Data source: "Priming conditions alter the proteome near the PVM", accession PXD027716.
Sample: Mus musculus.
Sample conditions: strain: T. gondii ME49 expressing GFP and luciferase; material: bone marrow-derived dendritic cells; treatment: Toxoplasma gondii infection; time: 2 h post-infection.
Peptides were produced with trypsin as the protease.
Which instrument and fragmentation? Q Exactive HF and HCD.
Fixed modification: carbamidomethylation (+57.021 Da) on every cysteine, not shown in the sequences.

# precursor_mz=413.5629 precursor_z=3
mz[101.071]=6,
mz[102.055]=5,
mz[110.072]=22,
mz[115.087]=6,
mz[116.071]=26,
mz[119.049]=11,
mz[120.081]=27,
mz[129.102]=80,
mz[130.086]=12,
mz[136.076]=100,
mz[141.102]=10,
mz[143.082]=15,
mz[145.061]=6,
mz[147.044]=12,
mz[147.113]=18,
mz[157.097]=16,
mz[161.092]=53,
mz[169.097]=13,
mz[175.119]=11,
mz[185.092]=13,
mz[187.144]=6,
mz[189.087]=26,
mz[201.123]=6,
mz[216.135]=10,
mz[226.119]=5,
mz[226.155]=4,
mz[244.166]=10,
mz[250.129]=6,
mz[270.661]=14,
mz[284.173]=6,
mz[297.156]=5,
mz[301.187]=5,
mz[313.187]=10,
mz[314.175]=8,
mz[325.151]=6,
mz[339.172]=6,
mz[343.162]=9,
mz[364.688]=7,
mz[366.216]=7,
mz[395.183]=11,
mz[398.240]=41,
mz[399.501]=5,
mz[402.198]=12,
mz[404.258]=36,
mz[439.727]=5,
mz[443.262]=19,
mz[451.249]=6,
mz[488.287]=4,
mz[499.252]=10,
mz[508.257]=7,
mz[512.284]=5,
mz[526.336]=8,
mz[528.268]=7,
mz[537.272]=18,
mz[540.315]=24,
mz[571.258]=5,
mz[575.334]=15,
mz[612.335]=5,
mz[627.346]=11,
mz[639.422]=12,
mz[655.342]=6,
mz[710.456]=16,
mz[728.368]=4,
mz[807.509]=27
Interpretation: SKDAPISPPAQK
Reliability: secure
Formula: C54H91N15O18; Precursor error: +0.2 ppm; Explained intensity: 25%; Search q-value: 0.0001; Protein match: Rho GTPase-activating protein 25 (Arhgap25, Q8BYW1); Species: Mus musculus; Measured neutral mass: 1237.667 Da; Order taken from the database: S1-K2, D3-A4, P9-Q11
Identified fragments: imm Q = 101.071; y1-H2O = 129.102; y1-NH3 = 130.086; y1 = 147.113; b2 = 216.135; b5++ = 250.129; y5++ = 270.661; y6++ = 314.175; b4 = 402.198; y4 = 443.262; b5 = 499.252; y5 = 540.315; b6 = 612.335; y6 = 627.346
Probable second peptide in the scan: TSPSKPSSAPALKPGPK, 4+, precursor 413.24. Ions: b2 = 189.087; y2 = 244.166; y3 = 301.187; y4 = 398.240; y5 = 526.336; y6 = 639.422; y7 = 710.456; y8 = 807.509